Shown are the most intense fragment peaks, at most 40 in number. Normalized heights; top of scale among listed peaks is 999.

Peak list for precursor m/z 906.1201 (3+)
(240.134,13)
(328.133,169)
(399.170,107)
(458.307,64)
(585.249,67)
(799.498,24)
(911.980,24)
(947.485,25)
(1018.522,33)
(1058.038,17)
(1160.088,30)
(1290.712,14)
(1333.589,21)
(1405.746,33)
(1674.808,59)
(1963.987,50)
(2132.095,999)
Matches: {"C[+39.9949]LAAWPAAASITDDRYGDIIDIAVR": 0.40}
Precursor neutral mass: 2715.338 Da
Peak annotations:
(240.134,13) (internal-PAA)
(328.133,169) (b3)
(399.170,107) (b4)
(458.307,64) (y4)
(585.249,67) (b5)
(799.498,24) (y7)
(911.980,24) (?)
(947.485,25) (?)
(1018.522,33) (?)
(1058.038,17) (y20-NH3²⁺)
(1160.088,30) (?)
(1290.712,14) (y11)
(1333.589,21) (?)
(1405.746,33) (y12)
(1674.808,59) (?)
(1963.987,50) (y18)
(2132.095,999) (y20)

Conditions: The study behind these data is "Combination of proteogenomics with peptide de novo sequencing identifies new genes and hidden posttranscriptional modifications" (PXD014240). This sample is of Sordaria macrospora origin. The sample: strain: R19027 (wild type); genotype: wild type; genome: PRJNA391581; material: mycelium; time: 7 days; medium: BMM liquid medium; method: trypsin digestion, pH 8. Digestion: trypsin.